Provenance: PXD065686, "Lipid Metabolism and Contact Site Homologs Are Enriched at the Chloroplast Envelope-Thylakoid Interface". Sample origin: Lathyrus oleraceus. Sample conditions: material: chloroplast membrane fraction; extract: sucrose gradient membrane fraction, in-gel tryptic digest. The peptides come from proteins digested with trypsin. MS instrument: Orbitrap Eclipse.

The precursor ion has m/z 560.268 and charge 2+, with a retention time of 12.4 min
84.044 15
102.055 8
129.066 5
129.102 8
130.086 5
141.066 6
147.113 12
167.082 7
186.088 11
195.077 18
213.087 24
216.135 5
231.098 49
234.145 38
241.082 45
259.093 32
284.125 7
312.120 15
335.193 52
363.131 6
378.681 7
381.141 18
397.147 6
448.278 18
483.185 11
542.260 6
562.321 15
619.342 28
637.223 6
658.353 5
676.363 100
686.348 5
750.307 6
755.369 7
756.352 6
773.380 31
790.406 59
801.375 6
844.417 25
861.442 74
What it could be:
  EEANGGNLTSK - 99%
Modifications: none
Chemical formula: C44H74N14O20
Cleavages seen: 9 of 10
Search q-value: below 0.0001
Organism: Pisum sativum
Marked peaks: 676.363 y7, 861.442 y9, 790.406 y8, 335.193 y3, 231.098 a2, 241.082 b2-H2O, 234.145 y2, 259.093 b2, 773.380 y8-NH3, 619.342 y6, 844.417 y9-NH3, 448.278 y4, 562.321 y5, 312.120 b3-H2O, 84.044 imm E-H2O, 147.113 y1, 186.088 internal-AN, 483.185 b5-H2O, 102.055 a1, 129.102 y1-H2O, 216.135 y2-H2O, 658.353 y7-H2O, 130.086 y1-NH3